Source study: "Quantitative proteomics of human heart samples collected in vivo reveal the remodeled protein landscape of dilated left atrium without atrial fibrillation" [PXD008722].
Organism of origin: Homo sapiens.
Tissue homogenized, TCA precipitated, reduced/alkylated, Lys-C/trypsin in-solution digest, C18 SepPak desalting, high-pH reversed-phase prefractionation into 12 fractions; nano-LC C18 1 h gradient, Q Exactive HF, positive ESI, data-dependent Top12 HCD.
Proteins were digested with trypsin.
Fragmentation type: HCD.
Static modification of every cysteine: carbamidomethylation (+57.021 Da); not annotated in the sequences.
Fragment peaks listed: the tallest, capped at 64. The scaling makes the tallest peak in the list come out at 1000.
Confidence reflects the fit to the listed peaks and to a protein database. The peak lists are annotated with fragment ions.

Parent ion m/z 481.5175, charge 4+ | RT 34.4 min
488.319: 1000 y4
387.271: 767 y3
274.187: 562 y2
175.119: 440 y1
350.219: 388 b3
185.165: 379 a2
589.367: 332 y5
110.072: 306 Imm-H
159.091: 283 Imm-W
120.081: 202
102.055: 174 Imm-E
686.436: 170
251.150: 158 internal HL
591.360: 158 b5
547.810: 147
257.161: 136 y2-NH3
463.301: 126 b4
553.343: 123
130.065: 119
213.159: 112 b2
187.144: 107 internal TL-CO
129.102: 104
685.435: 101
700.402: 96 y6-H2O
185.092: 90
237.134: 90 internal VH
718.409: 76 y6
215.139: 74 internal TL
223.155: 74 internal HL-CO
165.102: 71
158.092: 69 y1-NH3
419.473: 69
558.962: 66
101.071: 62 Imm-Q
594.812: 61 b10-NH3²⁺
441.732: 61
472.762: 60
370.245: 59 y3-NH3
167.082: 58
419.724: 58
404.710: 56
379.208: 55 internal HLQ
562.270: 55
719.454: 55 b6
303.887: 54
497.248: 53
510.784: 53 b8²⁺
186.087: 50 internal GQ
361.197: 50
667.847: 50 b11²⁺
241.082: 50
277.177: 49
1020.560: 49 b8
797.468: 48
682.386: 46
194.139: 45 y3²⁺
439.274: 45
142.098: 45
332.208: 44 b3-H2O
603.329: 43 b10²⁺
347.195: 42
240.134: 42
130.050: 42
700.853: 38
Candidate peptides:
* LVHLQKWDGQETTLVR [almost certain]
PTMs: none
Molecular formula: C86H139N25O25
Cleavages seen: 12 of 15
Protein match: Fatty acid-binding protein, heart (FABP3, P05413)
Location: 92-107
Organism: Homo sapiens
Precursor neutral mass: 1922.041 Da
Order not fixed by the main ion series: L1-V2, W7-D8, G9-Q10